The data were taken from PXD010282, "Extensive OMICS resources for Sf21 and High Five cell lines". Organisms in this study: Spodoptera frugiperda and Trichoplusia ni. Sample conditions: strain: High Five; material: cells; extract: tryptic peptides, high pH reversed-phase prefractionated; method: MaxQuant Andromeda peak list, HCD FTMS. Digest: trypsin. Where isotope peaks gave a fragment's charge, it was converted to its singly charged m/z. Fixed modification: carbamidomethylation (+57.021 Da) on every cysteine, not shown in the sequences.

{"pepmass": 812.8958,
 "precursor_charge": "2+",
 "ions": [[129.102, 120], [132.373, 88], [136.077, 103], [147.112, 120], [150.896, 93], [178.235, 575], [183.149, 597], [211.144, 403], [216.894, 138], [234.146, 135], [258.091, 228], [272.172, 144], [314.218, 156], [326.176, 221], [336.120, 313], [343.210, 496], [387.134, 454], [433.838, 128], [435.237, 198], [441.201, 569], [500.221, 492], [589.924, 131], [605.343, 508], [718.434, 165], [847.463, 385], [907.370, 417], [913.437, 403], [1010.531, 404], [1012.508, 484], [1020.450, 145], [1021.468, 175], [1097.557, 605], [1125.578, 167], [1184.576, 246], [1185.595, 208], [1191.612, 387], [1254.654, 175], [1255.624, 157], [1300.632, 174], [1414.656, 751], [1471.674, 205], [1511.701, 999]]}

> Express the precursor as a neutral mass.
Neutral mass: 1623.777 Da; formula: (m/z − 1.00728) × 2.

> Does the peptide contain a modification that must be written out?
No reportable modification.

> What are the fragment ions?
y13 (1511.701); y12 (1414.656); a2 (183.149); b4 (500.221); y9 (1012.508); internal PCE (387.134); y8 (913.437); b2 (211.144); y10 (1125.578); y2 (234.146); y1-H2O (129.102); y1 (147.112)

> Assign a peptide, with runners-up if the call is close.
- IPCEIVSTFTQDSK, very high, 99%

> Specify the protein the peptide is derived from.
Serine-rich adhesin for platelets (LOC118267129, A0A9R0F4L2, Spodoptera frugiperda), residues 549 to 562 (other genes whose proteins hold it: 5).

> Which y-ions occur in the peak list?
y1, y2, y8, y9, y10, y12 and y13.

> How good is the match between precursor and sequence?
The deviation from the calculated m/z of 812.8980 is -2.7 ppm.

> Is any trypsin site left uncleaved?
No.